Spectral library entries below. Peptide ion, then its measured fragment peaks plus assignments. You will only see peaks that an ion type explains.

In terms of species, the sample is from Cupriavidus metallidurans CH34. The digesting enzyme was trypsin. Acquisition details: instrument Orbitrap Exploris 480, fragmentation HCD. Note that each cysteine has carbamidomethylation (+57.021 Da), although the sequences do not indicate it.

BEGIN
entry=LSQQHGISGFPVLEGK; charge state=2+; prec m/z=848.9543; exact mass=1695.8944
peak | m/z | RelativeIntensity | assignment
1 | 159.0755 | 94 | internal EG-28
2 | 169.1333 | 149 | internal PV-28
3 | 186.1240 | 188 | y2-18
4 | 187.0715 | 258 | internal EG
5 | 187.1072 | 73 | y2-17
6 | 197.1280 | 280 | internal PV
7 | 201.1233 | 147 | b2
8 | 204.1341 | 999 | y2
9 | 215.1396 | 220 | internal LE-28
10 | 216.0982 | 107 | internal SQ
11 | 243.1335 | 242 | internal LE
12 | 257.1245 | 116 | internal QQ
13 | 310.2126 | 152 | internal PVL
14 | 311.1711 | 132 | b3-18
15 | 315.1663 | 453 | y3-18
16 | 329.1812 | 85 | b3
17 | 333.1765 | 446 | y3
18 | 344.1557 | 111 | internal SQQ
19 | 439.2537 | 136 | internal PVLE
20 | 446.2616 | 547 | y4
21 | 457.2415 | 134 | b4
22 | 528.2679 | 112 | b10^2
23 | 545.3284 | 87 | y5
24 | 576.2894 | 66 | b5-18
25 | 576.7921 | 70 | b11^2
26 | 594.2979 | 165 | b5
27 | 620.8361 | 166 | y12^2
28 | 626.3228 | 72 | b12^2
29 | 634.2985 | 78 | b6-17
30 | 642.3829 | 684 | y6
31 | 651.3194 | 259 | b6
32 | 675.8562 | 70 | y13-18^2
33 | 736.4038 | 127 | a7
34 | 764.4067 | 316 | b7
35 | 833.4312 | 84 | b8-18
36 | 846.4696 | 146 | y8
37 | 851.4331 | 86 | b8
38 | 908.4607 | 219 | b9
39 | 1027.5344 | 190 | a10
40 | 1038.5079 | 120 | b10-17
41 | 1046.5863 | 95 | y10
42 | 1055.5253 | 784 | b10
43 | 1103.6082 | 428 | y11
44 | 1223.6417 | 120 | y12-17
45 | 1234.6146 | 73 | b12-17
46 | 1240.6649 | 349 | y12
47 | 1251.6488 | 363 | b12
48 | 1493.7751 | 107 | b14
END
ID confidence: 99%